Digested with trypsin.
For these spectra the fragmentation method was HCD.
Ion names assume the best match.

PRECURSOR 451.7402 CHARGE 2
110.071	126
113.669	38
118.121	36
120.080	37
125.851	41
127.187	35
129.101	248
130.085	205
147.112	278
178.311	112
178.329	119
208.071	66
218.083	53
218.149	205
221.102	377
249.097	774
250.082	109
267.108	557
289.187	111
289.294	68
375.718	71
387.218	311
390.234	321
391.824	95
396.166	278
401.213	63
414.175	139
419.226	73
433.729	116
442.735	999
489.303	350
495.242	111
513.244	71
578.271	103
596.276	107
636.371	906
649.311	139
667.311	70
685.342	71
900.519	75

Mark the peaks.
y1 +K at 147.112; y2 +A at 218.149; y3 +A at 289.187; y4 +T at 390.234; y5 +V at 489.303; y6 +F at 636.371; y7^2 +H at 387.218; b2 +EH at 267.108; b3 +F at 414.175; b4 +V at 513.244; y1-H2O at 129.101; y1-NH3 at 130.085; b2-H2O at 249.097; b3-H2O at 396.166; b5-H2O at 596.276; b6-H2O at 667.311; parent-H2O^2 at 442.735; int. FVTA at 419.226; imm H at 110.071; imm F at 120.080

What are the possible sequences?
EHFVTAAK (0.99)

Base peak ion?
Peak m/z 442.735 -> parent-H2O^2: the whole peptide after loss of water.

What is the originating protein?
RHTO0S03e07360g1_1 (RHTO0S_03e07360g, A0A061AL04, Rhodotorula toruloides), residues 812 to 819; the same sequence is also encoded elsewhere (other genes: 1).

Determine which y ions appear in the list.
y1, y2, y3, y4, y5, y6 and y7.